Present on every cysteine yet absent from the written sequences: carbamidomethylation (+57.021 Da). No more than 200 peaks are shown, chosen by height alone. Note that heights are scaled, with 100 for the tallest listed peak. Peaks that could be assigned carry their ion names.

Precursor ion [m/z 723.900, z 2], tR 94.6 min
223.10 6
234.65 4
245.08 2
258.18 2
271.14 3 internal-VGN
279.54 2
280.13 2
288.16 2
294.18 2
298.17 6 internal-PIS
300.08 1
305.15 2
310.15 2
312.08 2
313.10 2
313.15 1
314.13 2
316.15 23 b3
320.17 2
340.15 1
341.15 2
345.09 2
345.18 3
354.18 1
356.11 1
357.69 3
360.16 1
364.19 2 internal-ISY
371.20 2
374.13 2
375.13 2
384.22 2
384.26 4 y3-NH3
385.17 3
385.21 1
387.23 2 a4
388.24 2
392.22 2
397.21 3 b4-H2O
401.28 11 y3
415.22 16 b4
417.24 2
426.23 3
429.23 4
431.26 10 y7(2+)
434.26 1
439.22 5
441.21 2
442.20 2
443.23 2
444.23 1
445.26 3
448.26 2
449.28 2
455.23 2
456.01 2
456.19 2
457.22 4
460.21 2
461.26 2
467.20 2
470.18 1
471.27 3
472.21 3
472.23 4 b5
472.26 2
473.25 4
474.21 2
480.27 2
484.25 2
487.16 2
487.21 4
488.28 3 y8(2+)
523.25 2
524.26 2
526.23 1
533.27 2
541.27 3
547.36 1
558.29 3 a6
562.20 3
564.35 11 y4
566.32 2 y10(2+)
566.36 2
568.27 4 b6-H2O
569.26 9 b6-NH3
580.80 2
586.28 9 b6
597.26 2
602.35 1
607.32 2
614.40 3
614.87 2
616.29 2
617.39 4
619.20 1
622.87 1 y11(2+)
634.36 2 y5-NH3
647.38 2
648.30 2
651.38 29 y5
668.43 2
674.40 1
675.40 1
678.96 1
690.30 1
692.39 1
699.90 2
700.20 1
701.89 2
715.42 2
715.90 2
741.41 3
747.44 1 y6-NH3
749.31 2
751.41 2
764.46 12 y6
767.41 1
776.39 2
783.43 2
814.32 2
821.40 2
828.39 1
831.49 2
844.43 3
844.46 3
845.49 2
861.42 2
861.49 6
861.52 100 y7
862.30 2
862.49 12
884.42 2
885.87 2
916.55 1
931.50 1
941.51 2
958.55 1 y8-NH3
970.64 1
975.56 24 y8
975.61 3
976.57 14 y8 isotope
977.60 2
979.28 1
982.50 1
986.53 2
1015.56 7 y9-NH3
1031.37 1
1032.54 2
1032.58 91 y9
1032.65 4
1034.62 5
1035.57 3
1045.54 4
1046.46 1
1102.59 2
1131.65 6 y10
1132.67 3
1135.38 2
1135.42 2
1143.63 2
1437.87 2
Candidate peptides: {"SDIVGNPISYLLR": "very strong, 99%"}
Modifications: none
Bonds covered: 9 of 12
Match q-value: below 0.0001
Protein: C-1-tetrahydrofolate synthase, mitochondrial (ade9, O43007)
Position in protein: 204-216
Taxon: Schizosaccharomyces pombe
Neutral mass: 1445.785 Da
Residues the ladder does not order: S1-D2, L11-R13

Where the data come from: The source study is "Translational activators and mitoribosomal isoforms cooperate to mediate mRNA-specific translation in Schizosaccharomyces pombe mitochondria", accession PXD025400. Species: Schizosaccharomyces pombe 927. Conditions of this sample: material: mitochondria; extract: anti-cMyc immunoprecipitate. The digesting enzyme was trypsin. Acquired on timsTOF Pro.